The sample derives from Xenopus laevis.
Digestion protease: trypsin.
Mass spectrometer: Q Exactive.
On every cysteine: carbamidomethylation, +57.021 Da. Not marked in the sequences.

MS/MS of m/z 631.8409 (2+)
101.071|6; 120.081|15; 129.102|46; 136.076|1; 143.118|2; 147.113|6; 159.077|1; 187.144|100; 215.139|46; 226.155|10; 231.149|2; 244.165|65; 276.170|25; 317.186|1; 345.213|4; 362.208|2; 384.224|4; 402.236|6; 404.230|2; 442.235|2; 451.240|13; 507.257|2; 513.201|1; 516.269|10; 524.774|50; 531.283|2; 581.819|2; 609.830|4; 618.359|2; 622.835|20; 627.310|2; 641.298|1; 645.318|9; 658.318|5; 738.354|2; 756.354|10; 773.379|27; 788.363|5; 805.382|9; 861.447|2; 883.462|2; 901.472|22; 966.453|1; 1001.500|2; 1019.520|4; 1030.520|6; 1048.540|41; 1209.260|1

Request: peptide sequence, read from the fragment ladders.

Given a precursor m/z of 631.8409 and a charge of 2+, the neutral mass equals 1261.667 Da.

We read the y series from the C-terminus, starting from water plus a proton (19.018):
y1 147.113: +128.095 = K
y2 244.165: +97.052 = P
y3 345.213: +101.048 = T
y4 402.236: +57.023 = G
y5 531.283: +129.047 = E
y6 645.318: +114.035 = N
y7 773.379: +128.061 = Q
y8 901.472: +128.093 = K
y9 1048.540: +147.068 = F
MH+ - last y ion: 214.13 = a gap that fits L/I + T (order open)

The b series is read from the N-terminus and starts from a proton (1.007):
b2 215.139: +214.132 = a gap that fits L/I + T (order open)
b3 362.208: +147.069 = F
b5 618.359: +256.151 = a gap that fits K + Q (order open)
b7 861.447: +243.088 = a gap that fits D + Q, or E + N, or G + W (order open)
b9 1019.520: +158.073 = a gap that fits A + S, or G + T (order open)
MH+ - H2O - last b ion: 225.14 = a gap that fits K + P (order open)

From these steps alone: (214.132 Da)FKQNEGTPK.

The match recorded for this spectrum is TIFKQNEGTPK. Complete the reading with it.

214.132: TI, 214.132 by calculation
Total: 1261.667 Da calculated, 1261.667 Da from the precursor.

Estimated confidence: 99%
What each peak is: 187.14 -> a2 | 244.17 -> y2 | 524.77 -> y9++ | 215.14 -> b2 | 129.10 -> y1-H2O | 1048.54 -> y9 | 773.38 -> y7 | 276.17 -> int FK | 901.47 -> y8 | 622.84 -> p-H2O++ | 120.08 -> F immonium | 451.24 -> y8++ | 226.16 -> y2-H2O | 756.35 -> y7-NH3 | 645.32 -> y6 | 402.24 -> y4 | 101.07 -> Q immonium | 1030.52 -> y9-H2O | 147.11 -> y1 | 345.21 -> y3 | 384.22 -> y4-H2O | 1019.52 -> b9 | 362.21 -> b3 | 531.28 -> y5 | 883.46 -> y8-H2O | 1001.50 -> b9-H2O | 442.24 -> y8-H2O++ | 618.36 -> b5 | 404.23 -> int FKQ | 861.45 -> b7 | 627.31 -> y6-H2O | 159.08 -> int GT